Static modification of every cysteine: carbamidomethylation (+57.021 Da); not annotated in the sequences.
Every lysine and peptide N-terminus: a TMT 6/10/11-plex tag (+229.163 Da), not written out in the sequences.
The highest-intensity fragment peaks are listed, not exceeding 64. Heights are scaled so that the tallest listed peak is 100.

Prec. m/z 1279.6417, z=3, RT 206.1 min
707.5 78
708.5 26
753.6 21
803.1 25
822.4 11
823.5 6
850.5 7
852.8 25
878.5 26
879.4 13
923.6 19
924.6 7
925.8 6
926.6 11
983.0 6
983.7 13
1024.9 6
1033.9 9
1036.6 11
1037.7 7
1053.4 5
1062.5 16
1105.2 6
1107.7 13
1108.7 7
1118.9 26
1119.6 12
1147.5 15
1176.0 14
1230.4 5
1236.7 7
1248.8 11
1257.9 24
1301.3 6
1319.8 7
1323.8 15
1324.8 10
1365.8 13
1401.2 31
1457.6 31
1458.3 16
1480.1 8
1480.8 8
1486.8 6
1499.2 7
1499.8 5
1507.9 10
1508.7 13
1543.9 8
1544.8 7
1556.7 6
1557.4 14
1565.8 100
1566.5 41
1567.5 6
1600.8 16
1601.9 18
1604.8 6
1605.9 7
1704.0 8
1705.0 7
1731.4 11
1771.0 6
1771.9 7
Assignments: 707.5 = y4, 708.5 = y4 13C, 753.6 = b13++, 803.1 = b14++, 822.4 = y5, 823.5 = y5 13C, 850.5 = a6, 878.5 = b6, 879.4 = b6 13C, 923.6 = y6, 924.6 = y6 13C, 983.7 = b17++, 1033.9 = b18++, 1036.6 = y7, 1037.7 = y7 13C, 1062.5 = b8 or b19++, 1107.7 = y8, 1108.7 = y8 13C, 1118.9 = b20++, 1147.5 = b21++, 1176.0 = b22++, 1236.7 = y9, 1248.8 = b23-H2O++ or b10, 1257.9 = b23++, 1301.3 = b24++, 1319.8 = b11, 1323.8 = y10, 1324.8 = y10 13C, 1365.8 = b25++, 1401.2 = b26++, 1457.6 = b27++, 1480.1 = y27++, 1486.8 = y11, 1508.7 = b28++, 1543.9 = y12, 1544.8 = y12 13C, 1565.8 = b29++, 1600.8 = y13, 1601.9 = y13 13C, 1604.8 = b14, 1704.0 = b15, 1705.0 = b15 13C, 1731.4 = b32++, 1771.0 = y15, 1771.9 = y15 13C
Proposed sequence: GYSFGHPSSVAGEVVFN(deam)TGLGGYSEALTDPAYK
Confidence in the match: about even
Alternatives: none in contention
Observed mass: 3835.903 Da

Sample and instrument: Sample origin: Rattus norvegicus. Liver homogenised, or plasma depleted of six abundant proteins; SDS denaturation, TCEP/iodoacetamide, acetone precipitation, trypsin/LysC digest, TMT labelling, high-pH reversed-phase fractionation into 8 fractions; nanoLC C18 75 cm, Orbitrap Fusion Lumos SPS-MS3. The sample: strain: Han Wistar (RjHan:WI); time: 12 weeks on diet; diet: CDAA and CSAA animals mixed in one TMT plex. Proteins were proteolysed with trypsin. For these measurements the instrument was Orbitrap Fusion Lumos and fragmentation was done by CID. Fragment m/z values are accurate only to about 0.5.